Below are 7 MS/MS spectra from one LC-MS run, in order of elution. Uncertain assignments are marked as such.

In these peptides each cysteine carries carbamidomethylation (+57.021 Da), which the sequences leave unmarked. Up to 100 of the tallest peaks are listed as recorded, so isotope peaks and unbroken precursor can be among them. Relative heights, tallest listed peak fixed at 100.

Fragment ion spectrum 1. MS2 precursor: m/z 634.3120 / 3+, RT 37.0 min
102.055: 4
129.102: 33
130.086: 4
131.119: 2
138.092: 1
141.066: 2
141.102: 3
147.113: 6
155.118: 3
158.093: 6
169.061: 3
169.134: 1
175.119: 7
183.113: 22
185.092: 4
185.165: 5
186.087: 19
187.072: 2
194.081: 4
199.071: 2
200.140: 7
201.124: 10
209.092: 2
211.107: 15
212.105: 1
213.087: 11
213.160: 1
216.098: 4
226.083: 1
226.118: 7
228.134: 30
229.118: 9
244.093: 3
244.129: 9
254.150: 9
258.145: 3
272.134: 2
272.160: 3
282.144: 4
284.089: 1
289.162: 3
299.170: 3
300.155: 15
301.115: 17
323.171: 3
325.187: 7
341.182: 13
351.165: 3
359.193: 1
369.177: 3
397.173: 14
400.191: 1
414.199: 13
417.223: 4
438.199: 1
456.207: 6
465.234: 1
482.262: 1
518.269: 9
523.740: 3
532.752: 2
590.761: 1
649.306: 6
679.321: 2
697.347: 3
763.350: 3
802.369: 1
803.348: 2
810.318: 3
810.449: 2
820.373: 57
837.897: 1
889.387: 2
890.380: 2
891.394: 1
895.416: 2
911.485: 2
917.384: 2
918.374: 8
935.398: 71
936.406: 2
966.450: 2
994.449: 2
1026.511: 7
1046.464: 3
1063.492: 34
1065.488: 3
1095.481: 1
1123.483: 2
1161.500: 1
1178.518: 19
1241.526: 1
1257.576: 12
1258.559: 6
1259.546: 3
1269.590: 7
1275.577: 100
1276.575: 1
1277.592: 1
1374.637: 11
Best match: LNADIVPDKN(deam)GNMTQNR 0.99
Elemental formula: C77H129N25O29S
Error: +1.7 ppm
Share of listed intensity explained: 75%
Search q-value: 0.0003
Measured neutral mass: 1899.914 Da
Matched peaks:
175.119 → y1
289.162 → y2
417.223 → y3
518.269 → y4
649.306 → y5
763.350 → y6
820.373 → y7
935.398 → y8
1063.492 → y9
1178.518 → y10
1275.577 → y11
1374.637 → y12
228.134 → b2
299.170 → b3
414.199 → b4
158.093 → y1-NH3
272.134 → y2-NH3
400.191 → y3-NH3
802.369 → y7-H2O
803.348 → y7-NH3
917.384 → y8-H2O
918.374 → y8-NH3
1046.464 → y9-NH3
523.740 → y9-NH3 2+
1161.500 → y10-NH3
1257.576 → y11-H2O
1258.559 → y11-NH3
679.321 → y12-NH3 2+
211.107 → b2-NH3
282.144 → b3-NH3
397.173 → b4-NH3
200.140 → a2
185.092 → internal-PD-CO
185.165 → internal-IV-CO
186.087 → internal-NA
187.072 → internal-AD
201.124 → internal-DI-CO
213.087 → internal-PD
213.160 → internal-IV
229.118 → internal-DI
244.129 → internal-DK
300.155 → internal-ADI
301.115 → internal-NAD
341.182 → internal-PDK
456.207 → internal-PDKN(deam)
936.406 → y8 isotope
1276.575 → y11 isotope

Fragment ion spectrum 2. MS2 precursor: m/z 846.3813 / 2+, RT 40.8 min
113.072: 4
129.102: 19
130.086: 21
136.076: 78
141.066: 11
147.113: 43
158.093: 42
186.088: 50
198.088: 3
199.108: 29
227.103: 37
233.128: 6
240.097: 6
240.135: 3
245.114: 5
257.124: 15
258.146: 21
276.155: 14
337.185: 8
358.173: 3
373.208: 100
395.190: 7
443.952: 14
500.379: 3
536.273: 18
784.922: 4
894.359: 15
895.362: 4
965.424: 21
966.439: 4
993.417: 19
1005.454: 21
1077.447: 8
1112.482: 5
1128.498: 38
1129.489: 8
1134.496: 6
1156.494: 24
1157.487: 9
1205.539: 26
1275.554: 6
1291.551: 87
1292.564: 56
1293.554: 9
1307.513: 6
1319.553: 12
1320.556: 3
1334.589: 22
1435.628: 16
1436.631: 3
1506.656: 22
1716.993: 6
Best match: NAATEAEANVYYPEK, carrying a sodium ion in place of a proton (+21.982 Da) at an undetermined site 0.90
Measured neutral mass: 1690.748 Da
Matched peaks:
147.113 → y1
276.155 → y2
373.208 → y3
536.273 → y4
1134.496 → y9
1205.539 → y10
1334.589 → y11
1435.628 → y12
1506.656 → y13
186.088 → b2
257.124 → b3
358.173 → b4
894.359 → b9
993.417 → b10
1156.494 → b11
1319.553 → b12
129.102 → y1-H2O
130.086 → y1-NH3
258.146 → y2-H2O
240.097 → b3-NH3
158.093 → a2
965.424 → a10
1128.498 → a11
1291.551 → a12
199.108 → internal-PE-CO
227.103 → internal-PE
136.076 → Y immonium
895.362 → b9 isotope
1157.487 → b11 isotope
1292.564 → a12 isotope
1320.556 → b12 isotope
1436.631 → y12 isotope

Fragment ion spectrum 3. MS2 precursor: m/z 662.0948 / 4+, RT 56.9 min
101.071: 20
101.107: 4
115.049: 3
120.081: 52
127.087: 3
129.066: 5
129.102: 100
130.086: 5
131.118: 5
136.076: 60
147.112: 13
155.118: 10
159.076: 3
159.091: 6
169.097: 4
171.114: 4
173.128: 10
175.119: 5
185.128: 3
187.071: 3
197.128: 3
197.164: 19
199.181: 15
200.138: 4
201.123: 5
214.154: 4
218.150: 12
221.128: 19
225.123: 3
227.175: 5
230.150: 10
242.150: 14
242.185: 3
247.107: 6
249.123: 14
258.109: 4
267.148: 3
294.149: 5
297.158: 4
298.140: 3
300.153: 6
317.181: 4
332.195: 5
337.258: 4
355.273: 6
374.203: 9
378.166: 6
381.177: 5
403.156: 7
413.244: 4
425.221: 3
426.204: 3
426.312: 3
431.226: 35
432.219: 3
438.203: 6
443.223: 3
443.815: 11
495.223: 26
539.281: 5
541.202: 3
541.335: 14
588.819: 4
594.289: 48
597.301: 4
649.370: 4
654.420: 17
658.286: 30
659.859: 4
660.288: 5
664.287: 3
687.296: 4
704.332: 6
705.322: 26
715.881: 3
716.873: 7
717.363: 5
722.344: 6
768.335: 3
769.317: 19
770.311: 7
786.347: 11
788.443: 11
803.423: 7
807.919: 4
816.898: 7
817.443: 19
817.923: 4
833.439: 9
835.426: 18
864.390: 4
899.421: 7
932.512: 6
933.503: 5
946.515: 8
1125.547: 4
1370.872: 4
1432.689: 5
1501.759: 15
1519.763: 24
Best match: KIIADIYDKDAADSIIIQYGGSM(ox)K as its M+1 isotope 0.99
Elemental formula: C117H190N28O39S
Share of listed intensity explained: 55%
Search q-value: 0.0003
Measured neutral mass: 2644.350 Da (M+1 peak)
Matched peaks:
147.112 → y1
294.149 → y2
381.177 → y3
438.203 → y4
495.223 → y5
658.286 → y6
786.347 → y7
899.421 → y8
242.185 → b2
355.273 → b3
426.312 → b4
541.335 → b5
654.420 → b6
932.512 → b8
716.873 → b13 2+
1519.763 → b14
129.102 → y1-H2O
130.086 → y1-NH3
230.150 → y2-CH4SO
317.181 → y3-CH4SO
374.203 → y4-CH4SO
431.226 → y5-CH4SO
594.289 → y6-CH4SO
722.344 → y7-CH4SO
768.335 → y7-H2O
769.317 → y7-NH3
835.426 → y8-CH4SO
337.258 → b3-H2O
1501.759 → b14-H2O
807.919 → b15-H2O 2+
101.107 → a1
258.109 → internal-DAA
300.153 → internal-IAD
101.071 → Q immonium
136.076 → Y immonium

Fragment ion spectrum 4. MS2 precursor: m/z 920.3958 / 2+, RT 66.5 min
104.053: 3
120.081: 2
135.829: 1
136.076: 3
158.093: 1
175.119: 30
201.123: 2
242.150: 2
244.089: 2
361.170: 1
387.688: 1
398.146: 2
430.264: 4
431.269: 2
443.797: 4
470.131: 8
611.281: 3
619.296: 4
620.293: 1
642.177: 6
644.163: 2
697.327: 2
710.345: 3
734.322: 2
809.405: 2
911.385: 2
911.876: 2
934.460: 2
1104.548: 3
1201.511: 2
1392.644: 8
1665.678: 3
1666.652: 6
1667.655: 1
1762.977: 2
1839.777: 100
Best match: MSNDGDEFIVVFSSDR plus a sodium ion in place of a proton (+21.982 Da), site not determined 0.40
Measured neutral mass: 1838.777 Da
Matched peaks:
175.119 → y1
611.281 → y5
710.345 → y6
809.405 → y7
1392.644 → y12
642.177 → b6
1665.678 → b15
158.093 → y1-NH3
911.385 → precursor-H2O 2+
1839.777 → precursor
104.053 → M immonium
120.081 → F immonium

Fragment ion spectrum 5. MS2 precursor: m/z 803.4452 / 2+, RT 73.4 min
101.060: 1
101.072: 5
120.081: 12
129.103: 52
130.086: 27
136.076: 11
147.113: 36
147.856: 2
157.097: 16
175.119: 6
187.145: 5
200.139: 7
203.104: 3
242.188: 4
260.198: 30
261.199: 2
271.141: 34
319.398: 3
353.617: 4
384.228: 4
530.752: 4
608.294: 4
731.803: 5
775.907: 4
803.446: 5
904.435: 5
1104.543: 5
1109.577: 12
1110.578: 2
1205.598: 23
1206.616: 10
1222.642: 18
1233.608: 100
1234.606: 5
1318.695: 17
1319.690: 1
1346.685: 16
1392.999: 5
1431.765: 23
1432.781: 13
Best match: GVNLLEQQISEIIK with a sodium ion in place of a proton (+21.982 Da) (unlocalised) 0.90
Measured neutral mass: 1604.876 Da
Matched peaks:
147.113 → y1
260.198 → y2
1109.577 → y9
1222.642 → y10
157.097 → b2
271.141 → b3
384.228 → b4
904.435 → b8
1233.608 → b11
1346.685 → b12
130.086 → y1-NH3
242.188 → y2-H2O
1431.765 → y12-H2O
129.103 → a2
1318.695 → a12
803.446 → precursor 2+
101.072 → Q immonium
261.199 → y2 isotope
1110.578 → y9 isotope
1234.606 → b11 isotope
1319.690 → a12 isotope

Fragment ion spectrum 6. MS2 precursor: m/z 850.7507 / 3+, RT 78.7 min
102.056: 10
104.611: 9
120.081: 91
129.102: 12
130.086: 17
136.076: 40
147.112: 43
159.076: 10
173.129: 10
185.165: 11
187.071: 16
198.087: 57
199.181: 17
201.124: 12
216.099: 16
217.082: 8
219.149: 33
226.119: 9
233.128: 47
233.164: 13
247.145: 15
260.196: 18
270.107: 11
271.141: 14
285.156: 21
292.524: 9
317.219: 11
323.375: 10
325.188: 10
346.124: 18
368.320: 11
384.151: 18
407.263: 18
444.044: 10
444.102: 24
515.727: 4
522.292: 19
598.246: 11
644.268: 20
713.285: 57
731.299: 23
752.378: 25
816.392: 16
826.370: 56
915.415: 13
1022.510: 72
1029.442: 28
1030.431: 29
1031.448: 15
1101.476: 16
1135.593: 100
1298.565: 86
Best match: FVH(ox)DESLADANTVIGNVTEDFIK 0.70
Measured neutral mass: 2549.230 Da
Matched peaks:
147.112 → y1
260.196 → y2
407.263 → y3
522.292 → y4
752.378 → y6
1022.510 → y9
1135.593 → y10
247.145 → b2
644.268 → b5
731.299 → b6
915.415 → b8
1030.431 → b9
515.727 → b9 2+
1101.476 → b10
129.102 → y1-H2O
130.086 → y1-NH3
713.285 → b6-H2O
826.370 → b7-H2O
1298.565 → b12-H2O
219.149 → a2
159.076 → internal-AD-CO
173.129 → internal-SL-CO
187.071 → internal-AD
198.087 → internal-NT-H2O
201.124 → internal-SL
216.099 → internal-NT
217.082 → internal-ES
271.141 → internal-GNV
285.156 → internal-IGN
346.124 → internal-TED
102.056 → E immonium
120.081 → F immonium

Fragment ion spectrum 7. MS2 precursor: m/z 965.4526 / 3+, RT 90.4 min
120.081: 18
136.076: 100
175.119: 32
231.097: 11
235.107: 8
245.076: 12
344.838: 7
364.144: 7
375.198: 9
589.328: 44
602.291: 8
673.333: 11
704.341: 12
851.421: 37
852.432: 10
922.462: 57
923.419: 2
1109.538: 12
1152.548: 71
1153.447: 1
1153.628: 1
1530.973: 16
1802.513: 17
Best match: FSTIH(ox)ALTEGYYDEVTEAFDTIAER 0.40
Measured neutral mass: 2893.336 Da
Matched peaks:
175.119 → y1
375.198 → y3
589.328 → y5
851.421 → y7
922.462 → y8
1152.548 → y10
235.107 → b2
602.291 → b5
673.333 → b6
231.097 → internal-TE
245.076 → internal-DE
120.081 → F immonium
136.076 → Y immonium
852.432 → y7 isotope

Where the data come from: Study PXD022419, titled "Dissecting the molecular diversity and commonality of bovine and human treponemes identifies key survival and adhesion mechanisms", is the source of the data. Sample conditions: material: cell pellet. Digestion of the proteins employed trypsin. For these measurements the instrument was Q Exactive.